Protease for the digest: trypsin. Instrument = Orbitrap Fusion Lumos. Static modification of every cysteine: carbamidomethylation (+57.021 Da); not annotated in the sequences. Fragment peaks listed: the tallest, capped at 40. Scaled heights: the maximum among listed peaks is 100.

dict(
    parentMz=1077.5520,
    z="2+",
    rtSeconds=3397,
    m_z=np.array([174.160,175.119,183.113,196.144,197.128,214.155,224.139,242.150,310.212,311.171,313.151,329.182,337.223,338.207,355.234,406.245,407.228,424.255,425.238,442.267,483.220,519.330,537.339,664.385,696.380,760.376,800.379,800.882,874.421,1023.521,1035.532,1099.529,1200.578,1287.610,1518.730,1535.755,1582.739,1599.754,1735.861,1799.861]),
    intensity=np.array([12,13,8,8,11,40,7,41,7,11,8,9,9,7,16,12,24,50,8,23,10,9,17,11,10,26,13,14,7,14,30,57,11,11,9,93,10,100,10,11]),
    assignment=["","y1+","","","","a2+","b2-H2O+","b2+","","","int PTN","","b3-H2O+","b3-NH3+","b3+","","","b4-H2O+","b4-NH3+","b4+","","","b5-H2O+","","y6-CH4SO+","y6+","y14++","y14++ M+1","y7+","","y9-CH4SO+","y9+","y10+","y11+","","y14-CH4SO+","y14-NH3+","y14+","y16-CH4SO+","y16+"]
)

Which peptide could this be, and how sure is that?
QIISLPTNSTPQNPNQM[+15.9949]VR
ID confidence: 0.99

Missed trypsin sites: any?
None.

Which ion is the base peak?
The peak at m/z 1599.754 is assigned to y14+, which represents the last 14 residues (PTNSTPQNPNQMVR), charge 1+.